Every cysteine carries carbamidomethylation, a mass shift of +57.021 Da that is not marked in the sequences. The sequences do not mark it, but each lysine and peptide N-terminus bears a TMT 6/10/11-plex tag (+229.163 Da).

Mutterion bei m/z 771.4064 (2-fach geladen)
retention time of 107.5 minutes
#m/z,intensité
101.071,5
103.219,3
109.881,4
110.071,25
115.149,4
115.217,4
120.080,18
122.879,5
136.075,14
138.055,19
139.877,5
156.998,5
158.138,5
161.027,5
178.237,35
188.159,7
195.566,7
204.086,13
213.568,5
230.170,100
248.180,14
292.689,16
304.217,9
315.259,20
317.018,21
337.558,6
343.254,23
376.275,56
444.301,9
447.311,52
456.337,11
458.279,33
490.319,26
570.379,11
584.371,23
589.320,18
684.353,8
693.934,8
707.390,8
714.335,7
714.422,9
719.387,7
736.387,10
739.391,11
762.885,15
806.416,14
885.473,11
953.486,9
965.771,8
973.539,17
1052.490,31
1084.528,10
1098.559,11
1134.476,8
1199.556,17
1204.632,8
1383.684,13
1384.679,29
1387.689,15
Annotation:
* 376.275 = y1
* 490.319 = y2
* 719.387 = y4
* 806.416 = y5
* 953.486 = y6
* 1084.528 = y7
* 1199.556 = y8
* 343.254 = b1
* 458.279 = b2
* 589.320 = b3
* 736.387 = b4
* 1052.490 = b7
* 315.259 = a1
* 762.885 = p-NH3++
* 120.080 = imm(F)
* 230.170 = whole tag
Candidate: LDMFSNDNK (prob. 99%)
Mods: only the fixed ones
Molecular formula: C61[13C]8H110N14[15N]2O21S
Theoretical neutral mass: 1540.7961 Da
From protein: LPS responsive beige-like anchor protein (LRBA, A0ABI7YHW0)
Location: 1141-1149
Species: Felis catus

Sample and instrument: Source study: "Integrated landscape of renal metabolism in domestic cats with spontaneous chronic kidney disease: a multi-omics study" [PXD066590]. The sample originates from Felis catus. Sample conditions: material: kidney cortex. Enzyme used for proteolysis: trypsin. Measured on Orbitrap Fusion Lumos.